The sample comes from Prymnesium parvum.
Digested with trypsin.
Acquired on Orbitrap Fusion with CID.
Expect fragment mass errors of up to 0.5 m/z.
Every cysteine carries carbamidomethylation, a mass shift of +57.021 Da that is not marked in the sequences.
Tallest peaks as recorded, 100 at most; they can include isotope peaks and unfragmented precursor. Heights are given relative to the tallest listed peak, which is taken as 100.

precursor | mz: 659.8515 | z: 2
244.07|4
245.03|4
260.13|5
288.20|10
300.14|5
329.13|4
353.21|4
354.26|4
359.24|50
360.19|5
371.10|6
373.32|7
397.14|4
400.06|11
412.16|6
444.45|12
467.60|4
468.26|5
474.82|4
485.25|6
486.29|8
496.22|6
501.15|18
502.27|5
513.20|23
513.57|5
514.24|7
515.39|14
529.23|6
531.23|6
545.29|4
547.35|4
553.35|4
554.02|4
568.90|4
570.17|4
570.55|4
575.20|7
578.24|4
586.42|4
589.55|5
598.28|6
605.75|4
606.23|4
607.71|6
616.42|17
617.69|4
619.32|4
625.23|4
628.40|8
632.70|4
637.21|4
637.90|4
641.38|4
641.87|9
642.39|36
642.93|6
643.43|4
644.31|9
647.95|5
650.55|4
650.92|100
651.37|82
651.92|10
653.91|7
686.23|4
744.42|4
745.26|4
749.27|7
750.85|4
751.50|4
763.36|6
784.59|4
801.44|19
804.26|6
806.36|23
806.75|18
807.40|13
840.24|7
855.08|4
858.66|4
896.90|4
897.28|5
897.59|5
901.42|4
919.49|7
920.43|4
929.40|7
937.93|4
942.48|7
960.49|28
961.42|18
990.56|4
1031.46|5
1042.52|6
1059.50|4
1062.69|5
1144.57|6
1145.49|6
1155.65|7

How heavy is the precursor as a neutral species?
1317.688 Da, i.e. (m/z − 1.00728) × 2.

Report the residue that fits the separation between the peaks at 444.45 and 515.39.
gap=70.94; residue=alanine (A); residue mass=71.04

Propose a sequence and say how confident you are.
  QELM[Oxidation]GQTAALLK [99%]

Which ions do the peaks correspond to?
| m/z | ion |
|---|---|
| 260.13 | y2 |
| 353.21 | b3-H2O |
| 354.26 | b3-NH3 |
| 371.10 | b3 |
| 373.32 | y3 |
| 444.45 | y4 |
| 501.15 | b4-NH3 |
| 502.27 | b4-NH3 M+1 |
| 515.39 | y5 |
| 547.35 | a5 |
| 575.20 | b5 |
| 616.42 | y6 |
| 650.92 | precursor-H2O++ |
| 744.42 | y7 |
| 801.44 | y8 |
| 804.26 | b7 |
| 929.40 | b9-NH3 |
| 1042.52 | b10-NH3 |
| 1059.50 | b10 |
| 1155.65 | b11-NH3 |

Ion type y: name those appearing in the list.
y2, y3, y4, y5, y6, y7 and y8.

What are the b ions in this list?
b3, b5, b7 and b10.

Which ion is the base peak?
m/z 650.92 corresponds to precursor-H2O++, i.e. the whole peptide after loss of water.